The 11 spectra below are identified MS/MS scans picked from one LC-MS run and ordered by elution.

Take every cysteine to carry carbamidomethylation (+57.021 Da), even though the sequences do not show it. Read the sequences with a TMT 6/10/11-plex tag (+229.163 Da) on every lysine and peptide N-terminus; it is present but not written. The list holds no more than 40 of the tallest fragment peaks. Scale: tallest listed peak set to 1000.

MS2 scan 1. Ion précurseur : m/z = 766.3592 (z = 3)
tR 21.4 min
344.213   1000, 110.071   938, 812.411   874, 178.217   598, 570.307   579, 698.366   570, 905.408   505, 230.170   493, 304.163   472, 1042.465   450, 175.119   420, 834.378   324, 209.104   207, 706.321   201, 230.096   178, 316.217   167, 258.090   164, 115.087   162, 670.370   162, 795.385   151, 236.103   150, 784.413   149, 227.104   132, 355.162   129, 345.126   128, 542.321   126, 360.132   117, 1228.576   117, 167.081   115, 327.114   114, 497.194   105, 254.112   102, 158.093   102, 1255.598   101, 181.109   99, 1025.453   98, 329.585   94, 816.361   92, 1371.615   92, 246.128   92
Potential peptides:
1) NPEQNPCSVHAQCIEER [0.99]
Chemical formula: C90[13C]4H150N29[15N]O33S2
Matched intensity: 85%
Protein match: Thrombospondin-4 (Thbs4, Q9Z1T2)
Fragment annotation:
m/z 344.21: b1
m/z 110.07: immonium H
m/z 812.41: b5
m/z 570.31: b3
m/z 698.37: b4
m/z 905.41: y7
m/z 230.17: cleaved tag
m/z 304.16: y2
m/z 1042.47: y8
m/z 175.12: y1
m/z 834.38: y6
m/z 209.10: internal HA
m/z 706.32: y5
m/z 230.10: internal PC-CO
m/z 316.22: a1
m/z 258.09: internal PC
m/z 670.37: a4
m/z 795.39: b5-NH3
m/z 784.41: a5
m/z 227.10: internal PE
m/z 355.16: internal PEQ
m/z 542.32: a3
m/z 360.13: internal AQC
m/z 1228.58: y10
m/z 497.19: internal HAQC
m/z 158.09: y1-NH3
m/z 1255.60: b9
m/z 181.11: internal HA-CO
m/z 1025.45: y8-NH3
m/z 816.36: y6-H2O

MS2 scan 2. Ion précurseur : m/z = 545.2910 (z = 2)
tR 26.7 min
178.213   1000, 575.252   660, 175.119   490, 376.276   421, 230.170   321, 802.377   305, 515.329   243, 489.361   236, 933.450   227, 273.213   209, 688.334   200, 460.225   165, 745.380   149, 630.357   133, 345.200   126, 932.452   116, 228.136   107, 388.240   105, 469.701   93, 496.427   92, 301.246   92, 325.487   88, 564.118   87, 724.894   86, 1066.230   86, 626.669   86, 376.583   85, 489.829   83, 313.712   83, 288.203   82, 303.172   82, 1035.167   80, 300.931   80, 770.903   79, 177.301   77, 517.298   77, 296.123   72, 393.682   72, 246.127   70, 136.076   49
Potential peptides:
1) DDDLNLR [0.99]
Chemical formula: C42[13C]4H77N12[15N]O17
Matched intensity: 41%
Protein match: Collagen alpha-2(VI) chain (Col6a2, Q02788)
Fragment annotation:
m/z 575.25: b3
m/z 175.12: y1
m/z 230.17: cleaved tag
m/z 802.38: b5
m/z 515.33: y4
m/z 688.33: b4
m/z 460.23: b2
m/z 745.38: y6
m/z 630.36: y5
m/z 345.20: b1
m/z 288.20: y2

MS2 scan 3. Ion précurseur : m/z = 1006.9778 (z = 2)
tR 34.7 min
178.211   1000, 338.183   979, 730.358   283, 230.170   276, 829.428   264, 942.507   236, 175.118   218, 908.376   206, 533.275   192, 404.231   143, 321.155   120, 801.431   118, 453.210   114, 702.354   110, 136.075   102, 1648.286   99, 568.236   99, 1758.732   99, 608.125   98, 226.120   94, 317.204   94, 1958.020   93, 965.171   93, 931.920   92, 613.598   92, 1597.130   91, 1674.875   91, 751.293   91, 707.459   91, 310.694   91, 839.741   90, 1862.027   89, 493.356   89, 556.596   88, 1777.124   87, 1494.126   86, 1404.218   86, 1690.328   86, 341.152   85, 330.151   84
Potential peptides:
1) SSEM(+15.99)NVLVPQDDDYR [0.99]
Chemical formula: C81[13C]4H134N21[15N]O32S
Matched intensity: 50%
Protein match: Adenylyl cyclase-associated protein 2 (Cap2, Q9CYT6)
Fragment annotation:
m/z 338.18: y2
m/z 730.36: b5-CH4SO
m/z 230.17: cleaved tag
m/z 829.43: b6-CH4SO
m/z 942.51: b7-CH4SO
m/z 175.12: y1
m/z 908.38: y7
m/z 533.28: b3
m/z 404.23: b2
m/z 321.16: y2-NH3
m/z 453.21: y3
m/z 136.08: immonium Y
m/z 568.24: y4
m/z 317.20: b1

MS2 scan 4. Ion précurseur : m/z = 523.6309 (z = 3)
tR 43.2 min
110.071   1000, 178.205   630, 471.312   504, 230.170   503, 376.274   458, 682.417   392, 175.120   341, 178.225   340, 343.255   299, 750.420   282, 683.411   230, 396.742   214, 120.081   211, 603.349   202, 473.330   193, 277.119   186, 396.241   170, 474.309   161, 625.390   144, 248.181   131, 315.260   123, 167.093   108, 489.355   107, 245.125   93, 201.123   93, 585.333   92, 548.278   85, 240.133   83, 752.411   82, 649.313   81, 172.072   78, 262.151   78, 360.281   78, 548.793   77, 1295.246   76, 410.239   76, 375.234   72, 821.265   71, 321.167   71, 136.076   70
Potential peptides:
1) IQPGGHFEVLSR [0.99]
Chemical formula: C68[13C]4H114N19[15N]O19
Matched intensity: 59%
Protein match: Obscurin (Obscn, A2AAJ9)
Fragment annotation:
m/z 110.07: immonium H
m/z 471.31: b2
m/z 230.17: cleaved tag
m/z 682.42: b5
m/z 175.12: y1
m/z 343.26: b1
m/z 750.42: y6
m/z 120.08: immonium F
m/z 603.35: y5
m/z 277.12: internal FE
m/z 474.31: y4
m/z 625.39: b4
m/z 315.26: a1
m/z 245.13: y2-NH3
m/z 201.12: internal LS
m/z 585.33: y5-H2O
m/z 262.15: y2
m/z 410.24: b6++
m/z 375.23: y3

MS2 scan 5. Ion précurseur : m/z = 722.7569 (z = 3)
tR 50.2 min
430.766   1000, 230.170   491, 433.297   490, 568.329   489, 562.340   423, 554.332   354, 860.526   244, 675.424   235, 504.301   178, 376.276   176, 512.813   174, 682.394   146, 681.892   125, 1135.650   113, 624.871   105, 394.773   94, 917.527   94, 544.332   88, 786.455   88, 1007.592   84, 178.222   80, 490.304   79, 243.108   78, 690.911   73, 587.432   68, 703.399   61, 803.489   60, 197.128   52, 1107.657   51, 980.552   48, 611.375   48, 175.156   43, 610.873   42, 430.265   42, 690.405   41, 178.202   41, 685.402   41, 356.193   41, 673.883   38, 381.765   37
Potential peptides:
1) KGTDFQLNQLEGK isolated at M+1 [0.90]
Chemical formula: C88[13C]12H164N21[15N]3O28
Matched intensity: 78%
Fragment annotation:
m/z 430.77: b4++
m/z 230.17: cleaved tag
m/z 433.30: y2
m/z 568.33: b6++
m/z 562.34: y3
m/z 860.53: b4
m/z 675.42: y4
m/z 504.30: b5++
m/z 376.28: y1
m/z 682.39: b8++ 13C
m/z 681.89: b8++
m/z 1135.65: b6
m/z 624.87: b7++
m/z 917.53: y6
m/z 544.33: y3-H2O
m/z 786.46: y5-NH3
m/z 1007.59: b5
m/z 243.11: internal NQ
m/z 587.43: b1
m/z 803.49: y5
m/z 1107.66: a6
m/z 356.19: internal QLN

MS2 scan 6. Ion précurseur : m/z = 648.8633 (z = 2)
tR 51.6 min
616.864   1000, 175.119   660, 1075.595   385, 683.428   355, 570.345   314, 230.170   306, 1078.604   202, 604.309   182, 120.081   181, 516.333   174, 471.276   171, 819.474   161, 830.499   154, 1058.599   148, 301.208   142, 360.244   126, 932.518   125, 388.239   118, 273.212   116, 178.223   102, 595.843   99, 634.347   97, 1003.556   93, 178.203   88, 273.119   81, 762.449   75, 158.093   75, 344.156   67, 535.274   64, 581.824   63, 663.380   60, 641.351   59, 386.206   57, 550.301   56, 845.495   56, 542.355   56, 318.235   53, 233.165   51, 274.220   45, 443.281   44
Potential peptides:
1) ASM(+15.99)VLFLDR [0.99]
Chemical formula: C55[13C]4H98N13[15N]O16S
Matched intensity: 67%
Protein match: Ryanodine receptor 1 (Ryr1, E9PZQ0)
Fragment annotation:
m/z 616.86: precursor-CH4SO++
m/z 175.12: y1
m/z 683.43: b5-CH4SO
m/z 570.35: b4-CH4SO
m/z 230.17: cleaved tag
m/z 120.08: immonium F
m/z 471.28: b3-CH4SO
m/z 830.50: b6-CH4SO
m/z 301.21: b1
m/z 360.24: a2
m/z 932.52: y8-CH4SO
m/z 388.24: b2
m/z 273.21: a1
m/z 634.35: b4
m/z 273.12: y2-NH3
m/z 762.45: y6
m/z 158.09: y1-NH3
m/z 535.27: b3
m/z 663.38: y5
m/z 386.21: y3-NH3
m/z 550.30: y4

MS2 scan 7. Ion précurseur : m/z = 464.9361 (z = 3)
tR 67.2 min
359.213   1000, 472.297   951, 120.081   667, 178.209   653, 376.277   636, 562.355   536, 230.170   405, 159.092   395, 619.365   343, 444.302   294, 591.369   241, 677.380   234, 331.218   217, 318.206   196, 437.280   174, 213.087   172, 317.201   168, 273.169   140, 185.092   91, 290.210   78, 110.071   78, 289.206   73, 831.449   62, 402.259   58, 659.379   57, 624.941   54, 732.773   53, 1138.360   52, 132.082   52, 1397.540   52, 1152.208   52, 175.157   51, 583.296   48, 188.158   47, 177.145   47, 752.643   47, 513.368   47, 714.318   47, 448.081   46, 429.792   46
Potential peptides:
1) ELFPDWK [0.99]
Chemical formula: C62[13C]8H103N11[15N]2O16
Matched intensity: 74%
Protein match: Electron transfer flavoprotein-ubiquinone oxidoreductase, mitochondrial (Etfdh, Q921G7)
Fragment annotation:
m/z 359.21: b1
m/z 472.30: b2
m/z 120.08: immonium F
m/z 376.28: y1
m/z 562.36: y2
m/z 230.17: cleaved tag
m/z 159.09: immonium W
m/z 619.37: b3
m/z 444.30: a2
m/z 591.37: a3
m/z 677.38: y3
m/z 331.22: a1
m/z 213.09: internal PD
m/z 273.17: y2-NH3++
m/z 185.09: internal PD-CO
m/z 831.45: b5

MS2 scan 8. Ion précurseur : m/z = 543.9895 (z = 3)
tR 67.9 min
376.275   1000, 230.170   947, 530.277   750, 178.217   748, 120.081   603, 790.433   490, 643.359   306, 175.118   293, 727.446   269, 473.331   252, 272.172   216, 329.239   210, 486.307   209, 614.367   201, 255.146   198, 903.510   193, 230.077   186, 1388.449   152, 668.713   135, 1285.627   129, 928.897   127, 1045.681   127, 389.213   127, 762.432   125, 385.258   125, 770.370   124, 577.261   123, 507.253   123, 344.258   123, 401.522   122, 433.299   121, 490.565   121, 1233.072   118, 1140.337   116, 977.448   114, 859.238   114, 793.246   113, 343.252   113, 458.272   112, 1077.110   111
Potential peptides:
1) GQDIFIIQTIPR [0.99]
Chemical formula: C72[13C]4H125N18[15N]O20
Matched intensity: 50%
Protein match: Phosphoribosyl pyrophosphate synthase-associated protein 1 (Prpsap1, Q9D0M1)
Fragment annotation:
m/z 230.17: cleaved tag
m/z 530.28: b3
m/z 120.08: immonium F
m/z 790.43: b5
m/z 643.36: b4
m/z 175.12: y1
m/z 727.45: y6
m/z 272.17: y2
m/z 486.31: y4
m/z 614.37: y5
m/z 255.15: y2-NH3
m/z 903.51: b6
m/z 762.43: a5
m/z 385.26: y3

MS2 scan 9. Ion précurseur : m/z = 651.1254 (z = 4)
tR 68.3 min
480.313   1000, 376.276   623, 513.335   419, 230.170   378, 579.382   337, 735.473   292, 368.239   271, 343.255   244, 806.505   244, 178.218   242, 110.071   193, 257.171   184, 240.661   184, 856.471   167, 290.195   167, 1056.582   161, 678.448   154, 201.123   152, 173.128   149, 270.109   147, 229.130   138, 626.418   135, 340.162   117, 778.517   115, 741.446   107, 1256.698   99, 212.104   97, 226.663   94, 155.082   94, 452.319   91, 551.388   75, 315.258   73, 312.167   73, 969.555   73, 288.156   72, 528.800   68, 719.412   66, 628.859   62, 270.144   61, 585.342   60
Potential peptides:
1) LHVVGAPGGQSLSLSLDDLHK [0.99]
Chemical formula: C110[13C]8H195N29[15N]2O34
Matched intensity: 90%
Protein match: Sulfite oxidase, mitochondrial (Suox, Q8R086)
Fragment annotation:
m/z 480.31: b2
m/z 376.28: y1
m/z 513.34: y2
m/z 230.17: cleaved tag
m/z 579.38: b3
m/z 735.47: b5
m/z 368.24: b5++
m/z 343.26: b1
m/z 806.51: b6
m/z 110.07: immonium H
m/z 257.17: y2++
m/z 240.66: b2++
m/z 856.47: y5
m/z 290.20: b3++
m/z 1056.58: y7
m/z 678.45: b4
m/z 201.12: internal SL
m/z 173.13: internal SL-CO
m/z 626.42: y3
m/z 340.16: internal PGGQ
m/z 778.52: a6
m/z 741.45: y4
m/z 1256.70: y9
m/z 212.10: internal PGG
m/z 155.08: internal PG
m/z 452.32: a2
m/z 551.39: a3
m/z 315.26: a1
m/z 969.56: y6
m/z 288.16: internal SLS
m/z 528.80: y7++
m/z 628.86: y9++
m/z 270.14: internal SLS-H2O
m/z 585.34: y8++

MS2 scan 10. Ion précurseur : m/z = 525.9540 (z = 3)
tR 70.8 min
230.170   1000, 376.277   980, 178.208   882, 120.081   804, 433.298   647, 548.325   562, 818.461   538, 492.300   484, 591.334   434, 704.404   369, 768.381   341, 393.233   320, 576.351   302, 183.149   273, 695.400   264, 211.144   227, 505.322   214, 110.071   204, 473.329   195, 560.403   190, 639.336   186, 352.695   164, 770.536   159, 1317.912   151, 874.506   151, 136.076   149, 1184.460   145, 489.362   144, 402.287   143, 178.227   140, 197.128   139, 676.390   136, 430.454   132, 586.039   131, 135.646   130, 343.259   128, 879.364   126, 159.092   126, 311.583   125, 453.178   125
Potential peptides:
1) YVM(+15.99)ELFDGK [0.99]
Chemical formula: C67[13C]8H116N12[15N]2O20S
Matched intensity: 48%
Protein match: Myomesin-1 (Myom1, Q62234)
Fragment annotation:
m/z 230.17: cleaved tag
m/z 376.28: y1
m/z 120.08: immonium F
m/z 433.30: y2
m/z 548.33: y3
m/z 492.30: b2
m/z 768.38: b4
m/z 393.23: b1
m/z 695.40: y4
m/z 639.34: b3
m/z 136.08: immonium Y

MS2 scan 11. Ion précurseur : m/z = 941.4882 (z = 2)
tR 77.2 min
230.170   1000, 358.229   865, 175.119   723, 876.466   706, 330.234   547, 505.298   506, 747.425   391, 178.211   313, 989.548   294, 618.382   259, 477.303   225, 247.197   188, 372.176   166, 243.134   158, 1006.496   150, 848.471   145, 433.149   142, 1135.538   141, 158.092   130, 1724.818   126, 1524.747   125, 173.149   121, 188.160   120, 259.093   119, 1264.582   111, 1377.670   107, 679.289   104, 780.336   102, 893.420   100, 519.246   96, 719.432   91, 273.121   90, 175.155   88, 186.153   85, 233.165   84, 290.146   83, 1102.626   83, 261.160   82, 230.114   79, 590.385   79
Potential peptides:
1) QFLEELLTTQCDR [0.90]
Chemical formula: C78[13C]4H133N20[15N]O27S
Matched intensity: 89%
Fragment annotation:
m/z 230.17: cleaved tag
m/z 358.23: b1
m/z 175.12: y1
m/z 876.47: b5
m/z 330.23: a1
m/z 505.30: b2
m/z 747.43: b4
m/z 989.55: b6
m/z 618.38: b3
m/z 477.30: a2
m/z 372.18: internal LEE
m/z 243.13: internal LE
m/z 1006.50: y8
m/z 848.47: a5
m/z 433.15: y3-NH3
m/z 1135.54: y9
m/z 158.09: y1-NH3
m/z 1524.75: y12
m/z 259.09: internal EE
m/z 1264.58: y10
m/z 1377.67: y11
m/z 679.29: y5
m/z 780.34: y6
m/z 893.42: y7
m/z 519.25: internal FLEE
m/z 719.43: a4
m/z 273.12: y2-NH3
m/z 233.17: internal FL-CO
m/z 290.15: y2
m/z 1102.63: b7
m/z 261.16: internal FL
m/z 230.11: internal TQ
m/z 590.39: a3

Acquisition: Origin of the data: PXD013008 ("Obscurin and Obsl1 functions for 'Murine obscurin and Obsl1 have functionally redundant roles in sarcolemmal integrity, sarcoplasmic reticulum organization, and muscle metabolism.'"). The analysed material came from Mus musculus. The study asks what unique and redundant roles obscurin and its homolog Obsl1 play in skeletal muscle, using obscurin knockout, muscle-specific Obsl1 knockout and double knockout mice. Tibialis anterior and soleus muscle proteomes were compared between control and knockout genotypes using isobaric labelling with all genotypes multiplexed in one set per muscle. Whole muscle lysed, acto-myosin removed by precipitation, trypsin digest, isobaric TMT labelling, pooled and fractionated by high pH reverse phase; nano UPLC C18 on Orbitrap with HCD and EThcD fragmentation. Sample details: run type: fraction series; material: tibialis anterior muscle. Digested with trypsin. Instrument = LTQ Orbitrap Elite; fragmentation = HCD.